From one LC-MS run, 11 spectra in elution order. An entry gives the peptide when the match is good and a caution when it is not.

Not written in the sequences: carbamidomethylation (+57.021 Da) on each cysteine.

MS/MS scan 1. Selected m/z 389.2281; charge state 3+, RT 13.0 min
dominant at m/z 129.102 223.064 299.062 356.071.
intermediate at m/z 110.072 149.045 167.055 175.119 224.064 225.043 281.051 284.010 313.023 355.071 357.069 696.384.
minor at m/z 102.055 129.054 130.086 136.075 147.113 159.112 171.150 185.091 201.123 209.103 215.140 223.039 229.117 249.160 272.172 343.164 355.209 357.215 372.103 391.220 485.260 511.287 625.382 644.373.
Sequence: KVELGGNLHAK
Assignment confidence: 90%
Monoisotopic mass: 1164.6615 Da
Precursor mass error: +0.8 ppm
Bond coverage: 4 of 10
Assignments:
102.055: E immonium
110.072: H immonium
129.102: y1-H2O
130.086: y1-NH3
147.113: y1
201.123: y2-NH3
355.209: y3
357.215: b3
696.384: y7

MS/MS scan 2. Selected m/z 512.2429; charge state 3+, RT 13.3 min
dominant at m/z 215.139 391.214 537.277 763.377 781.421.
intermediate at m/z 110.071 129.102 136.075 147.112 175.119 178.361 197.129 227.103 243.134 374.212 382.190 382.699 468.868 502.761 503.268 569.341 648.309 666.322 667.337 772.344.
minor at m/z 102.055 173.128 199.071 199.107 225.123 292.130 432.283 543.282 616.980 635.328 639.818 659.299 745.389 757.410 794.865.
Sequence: GKELDNDPEYQAR
Assignment confidence: 99%
Monoisotopic mass: 1533.7059 Da
Precursor mass error: +0.6 ppm
Bond coverage: 6 of 12
Assignments:
102.055: E immonium
136.075: Y immonium
175.119: y1
374.212: y3
382.190: y6(2+)
537.277: y4
543.282: b5
648.309: y5-H2O
666.322: y5
763.377: y6
772.344: b7

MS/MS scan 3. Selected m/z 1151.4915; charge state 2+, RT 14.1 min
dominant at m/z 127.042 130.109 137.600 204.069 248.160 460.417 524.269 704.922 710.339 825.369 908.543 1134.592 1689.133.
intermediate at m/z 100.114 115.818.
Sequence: AMSEEESNSAANQKDADFETK
Assignment confidence: 60%
Assignments:
248.160: y2
524.269: y4
710.339: y6
825.369: y7

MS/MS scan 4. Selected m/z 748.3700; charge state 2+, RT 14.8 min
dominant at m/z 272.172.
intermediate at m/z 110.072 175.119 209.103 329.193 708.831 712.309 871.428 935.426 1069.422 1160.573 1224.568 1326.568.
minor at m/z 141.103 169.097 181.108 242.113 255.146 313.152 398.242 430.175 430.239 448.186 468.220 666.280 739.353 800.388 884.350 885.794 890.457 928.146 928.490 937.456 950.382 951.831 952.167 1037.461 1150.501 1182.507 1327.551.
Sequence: VAM[Oxidation]QLHGIDAGDPR
Assignment confidence: 90%
Monoisotopic mass: 1494.7249 Da
Precursor mass error: +0.4 ppm
Bond coverage: 4 of 13
Assignments:
110.072: H immonium
175.119: y1
255.146: y2-NH3
272.172: y2
800.388: y8
937.456: y9
1160.573: y11-H2O
1224.568: b12

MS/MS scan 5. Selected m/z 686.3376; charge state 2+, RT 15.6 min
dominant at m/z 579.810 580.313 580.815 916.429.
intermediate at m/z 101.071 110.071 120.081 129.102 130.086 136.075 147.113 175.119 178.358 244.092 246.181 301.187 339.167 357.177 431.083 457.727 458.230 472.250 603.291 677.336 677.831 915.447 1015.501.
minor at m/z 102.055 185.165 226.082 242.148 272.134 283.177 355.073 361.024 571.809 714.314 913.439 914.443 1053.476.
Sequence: QDLVGQQMGNPGK
Assignment confidence: 99%
Monoisotopic mass: 1370.6612 Da
Precursor mass error: -0.4 ppm
Bond coverage: 7 of 12
Assignments:
101.071: a1
129.102: y1-H2O
130.086: y1-NH3
147.113: y1
226.082: b2-H2O
244.092: b2
283.177: y3-H2O
301.187: y3
339.167: b3-H2O
357.177: b3
472.250: y5
603.291: y6
677.336: p-H2O(2+)
677.831: p-H2O(2+) isotope
916.429: y9
1015.501: y10
1053.476: b10-H2O

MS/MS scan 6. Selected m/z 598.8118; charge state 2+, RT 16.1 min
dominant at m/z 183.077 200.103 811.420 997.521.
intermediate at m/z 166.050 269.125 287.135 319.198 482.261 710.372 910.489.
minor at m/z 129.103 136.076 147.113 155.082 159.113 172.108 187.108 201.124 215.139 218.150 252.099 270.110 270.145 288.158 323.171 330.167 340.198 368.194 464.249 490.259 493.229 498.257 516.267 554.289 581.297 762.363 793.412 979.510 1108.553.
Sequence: AQSVTLDYTAK
Assignment confidence: 99%
Monoisotopic mass: 1195.6085 Da
Precursor mass error: +0.5 ppm
Bond coverage: 8 of 10
Assignments:
129.103: y1-H2O
136.076: Y immonium
147.113: y1
159.113: internal SV-CO
172.108: a2
183.077: b2-NH3
187.108: internal SV
200.103: b2
201.124: y2-NH3
215.139: internal TL
218.150: y2
269.125: b3-H2O
270.110: b3-NH3
270.145: internal SVT-H2O
287.135: b3
288.158: internal SVT
319.198: y3
330.167: internal TLD
368.194: b4-H2O
464.249: y4-H2O
482.261: y4
490.259: y9-H2O(2+)
493.229: internal TLDY
554.289: y10-H2O(2+)
710.372: y6
793.412: y7-H2O
811.420: y7
910.489: y8
979.510: y9-H2O
997.521: y9
1108.553: y10-NH3

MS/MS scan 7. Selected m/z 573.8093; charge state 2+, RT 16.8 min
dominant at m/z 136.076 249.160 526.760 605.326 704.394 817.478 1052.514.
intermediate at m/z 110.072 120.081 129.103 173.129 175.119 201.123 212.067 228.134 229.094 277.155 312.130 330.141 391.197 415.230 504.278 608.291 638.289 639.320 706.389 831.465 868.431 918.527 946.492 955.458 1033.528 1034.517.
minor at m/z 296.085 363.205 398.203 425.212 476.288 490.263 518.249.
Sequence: ISDGNGTLTLR
Assignment confidence: 90%
Monoisotopic mass: 1145.6041 Da
Precursor mass error: -0.0 ppm
Bond coverage: 4 of 10
Assignments:
173.129: a2
175.119: y1
201.123: b2
831.465: y8
946.492: y9
1033.528: y10
Likely interfering peptide: GGIYLYPSTQSHPNGK, 3+, precursor 573.62. Ions: b3 228.134, b4 391.197, y4 415.230, b5 504.278, y6 639.320, y9 955.458, y10 1052.514

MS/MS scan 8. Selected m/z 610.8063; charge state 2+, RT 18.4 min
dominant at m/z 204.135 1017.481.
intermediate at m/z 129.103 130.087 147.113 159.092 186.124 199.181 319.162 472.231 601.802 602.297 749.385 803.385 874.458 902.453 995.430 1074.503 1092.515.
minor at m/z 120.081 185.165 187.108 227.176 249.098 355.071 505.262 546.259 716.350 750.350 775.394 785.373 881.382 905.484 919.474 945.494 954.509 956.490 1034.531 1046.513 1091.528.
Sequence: WERPFSVDGK
Assignment confidence: 99%
Monoisotopic mass: 1219.5986 Da
Precursor mass error: -0.4 ppm
Bond coverage: 8 of 9
Assignments:
120.081: F immonium
129.103: y1-H2O
130.087: y1-NH3
147.113: y1
159.092: W immonium
186.124: y2-H2O
187.108: y2-NH3
204.135: y2
319.162: y3
472.231: b3
505.262: y5
546.259: internal PFSVD
601.802: p-H2O(2+)
602.297: p-NH3(2+)
716.350: b5
749.385: y7
775.394: a6
785.373: b6-H2O
803.385: b6
874.458: a7
902.453: b7
905.484: y8
1017.481: b8
1034.531: y9
1046.513: a9
1074.503: b9

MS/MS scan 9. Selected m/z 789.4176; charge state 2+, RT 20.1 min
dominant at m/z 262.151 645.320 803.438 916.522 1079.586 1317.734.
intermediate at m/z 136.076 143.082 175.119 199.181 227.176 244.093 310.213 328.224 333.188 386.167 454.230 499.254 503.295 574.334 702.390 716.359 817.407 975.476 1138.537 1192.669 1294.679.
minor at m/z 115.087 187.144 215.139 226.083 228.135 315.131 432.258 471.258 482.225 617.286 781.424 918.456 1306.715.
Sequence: AAENLYLTQAAVSAR
Assignment confidence: 99%
Monoisotopic mass: 1576.8209 Da
Precursor mass error: -0.2 ppm
Bond coverage: 12 of 14
Assignments:
115.087: a2
136.076: Y immonium
143.082: b2
175.119: y1
187.144: internal LT-CO
215.139: internal LT
226.083: internal EN-H2O
228.135: internal NL
244.093: internal EN
315.131: internal AEN
333.188: y3
386.167: b4
432.258: y4
471.258: a5
482.225: b5-NH3
499.254: b5
503.295: y5
574.334: y6
702.390: y7
803.438: y8
916.522: y9
1079.586: y10
1192.669: y11
1306.715: y12
Likely interfering peptide: LLTLYGTTAPSEQGK, 2+, precursor 789.92. Ions: b2 227.176, b3 328.224, y6 645.320, y7 716.359, y8 817.407, y9 918.456, y10 975.476, y11 1138.537

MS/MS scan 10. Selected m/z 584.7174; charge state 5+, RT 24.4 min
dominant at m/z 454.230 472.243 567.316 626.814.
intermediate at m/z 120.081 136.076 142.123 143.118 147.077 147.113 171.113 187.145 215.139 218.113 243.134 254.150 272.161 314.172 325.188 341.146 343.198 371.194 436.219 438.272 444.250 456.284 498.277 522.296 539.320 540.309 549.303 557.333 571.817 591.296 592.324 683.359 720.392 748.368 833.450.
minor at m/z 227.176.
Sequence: VVWHNRPYEAIIGEIFAGEHDILIK
Assignment confidence: 90%
Monoisotopic mass: 2918.5443 Da
Precursor mass error: +2.2 ppm
Bond coverage: 7 of 24
Assignments:
120.081: F immonium
136.076: Y immonium
147.113: y1
187.145: y3(2+)
314.172: internal EAI
498.277: y9(2+)
571.817: y10(2+)
591.296: b9(2+)
626.814: b10(2+)
683.359: b11(2+)

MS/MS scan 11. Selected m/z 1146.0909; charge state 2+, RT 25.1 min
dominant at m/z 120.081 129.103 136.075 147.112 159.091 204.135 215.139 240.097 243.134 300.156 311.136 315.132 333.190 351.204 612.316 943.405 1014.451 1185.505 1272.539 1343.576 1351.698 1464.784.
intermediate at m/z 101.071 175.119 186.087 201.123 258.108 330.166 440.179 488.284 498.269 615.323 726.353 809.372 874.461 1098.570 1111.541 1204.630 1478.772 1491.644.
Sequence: EQAEAGQLLFGTVDTWLVWK
Assignment confidence: 90%
Monoisotopic mass: 2290.1634 Da
Precursor mass error: +1.7 ppm
Bond coverage: 6 of 19
Assignments:
101.071: Q immonium
120.081: F immonium
129.103: y1-H2O
147.112: y1
159.091: W immonium
240.097: b2-H2O
258.108: b2
311.136: b3-H2O
333.190: y2
440.179: b4-H2O
809.372: b8-H2O
1204.630: y10
1351.698: y11
1464.784: y12
Likely interfering peptide: LEIGEQM[Oxidation]MASGNAGCNNFFGK, 2+, precursor 1146.00. Ions: y2 204.135, b2 243.134, y3 351.204, y4 498.269, y6 726.353, y8 943.405, y11 1185.505, y12 1272.539, y13 1343.576

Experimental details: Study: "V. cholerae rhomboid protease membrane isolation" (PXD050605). Origin (species): Vibrio cholerae O1 biovar El Tor str. N16961. Membrane fractions of Vibrio cholerae wild type, a glpG deletion mutant and an rssP insertion mutant were compared by label-free proteomics. The aim was to find proteins that need the rhomboid proteases GlpG or RssP for membrane localization. Digestion of the proteins employed trypsin. Acquired on Orbitrap Fusion Lumos.